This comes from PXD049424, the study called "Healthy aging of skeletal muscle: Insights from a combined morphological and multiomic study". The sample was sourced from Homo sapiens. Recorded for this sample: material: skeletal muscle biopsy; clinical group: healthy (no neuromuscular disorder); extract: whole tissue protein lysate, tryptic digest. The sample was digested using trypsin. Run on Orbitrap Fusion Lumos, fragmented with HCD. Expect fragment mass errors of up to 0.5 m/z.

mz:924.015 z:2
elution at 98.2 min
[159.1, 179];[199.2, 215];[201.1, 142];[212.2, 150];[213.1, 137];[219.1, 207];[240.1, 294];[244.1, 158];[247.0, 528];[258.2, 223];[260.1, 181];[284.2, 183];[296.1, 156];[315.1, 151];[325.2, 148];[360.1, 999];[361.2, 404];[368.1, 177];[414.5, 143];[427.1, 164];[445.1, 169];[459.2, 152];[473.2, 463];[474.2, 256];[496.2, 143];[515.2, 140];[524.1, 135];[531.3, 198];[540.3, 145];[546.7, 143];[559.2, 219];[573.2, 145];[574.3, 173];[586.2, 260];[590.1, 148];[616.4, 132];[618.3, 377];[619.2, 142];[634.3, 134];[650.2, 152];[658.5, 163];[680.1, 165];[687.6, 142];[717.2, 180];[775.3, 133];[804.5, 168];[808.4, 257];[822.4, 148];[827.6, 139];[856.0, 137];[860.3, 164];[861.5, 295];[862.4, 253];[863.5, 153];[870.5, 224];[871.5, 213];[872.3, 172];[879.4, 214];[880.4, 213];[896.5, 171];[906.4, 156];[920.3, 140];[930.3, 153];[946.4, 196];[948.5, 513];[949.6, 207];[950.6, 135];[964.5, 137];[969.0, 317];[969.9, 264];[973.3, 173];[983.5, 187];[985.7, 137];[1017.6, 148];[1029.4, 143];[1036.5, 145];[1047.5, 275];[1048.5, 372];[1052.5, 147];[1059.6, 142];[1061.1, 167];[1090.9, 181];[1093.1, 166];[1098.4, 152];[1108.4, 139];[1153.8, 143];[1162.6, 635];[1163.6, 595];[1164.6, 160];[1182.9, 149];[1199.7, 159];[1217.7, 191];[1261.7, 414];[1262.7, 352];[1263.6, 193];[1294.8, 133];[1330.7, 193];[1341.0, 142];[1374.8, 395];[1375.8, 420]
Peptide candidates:
- DMLILVDVSGSVSGLTLK, secure
Modified residues: none | Chemical formula: C81H143N19O27S | Calculated mass: 1846.0122 Da | Bond coverage: 12 of 17 | Taxon: Homo sapiens | Precursor neutral mass: 1846.015 Da | Order not fixed by the main ion series: D1-M2, S11-V12, G14-T16, L17-K18
Peak annotations: b2+ = 247.0, y2+ = 260.1, b3+ = 360.1, a4+ = 445.1, b4+ = 473.2, y5+ = 531.3, b5+ = 586.2, y6+ = 618.3, y6+ M+1 = 619.2, y8+ = 804.5, y9+ = 861.5, y10+ = 948.5, y10+ M+1 = 949.6, y11+ = 1047.5, y12+ = 1162.6, y13+ = 1261.7, y13+ M+1 = 1262.7, y14+ = 1374.8, y14+ M+1 = 1375.8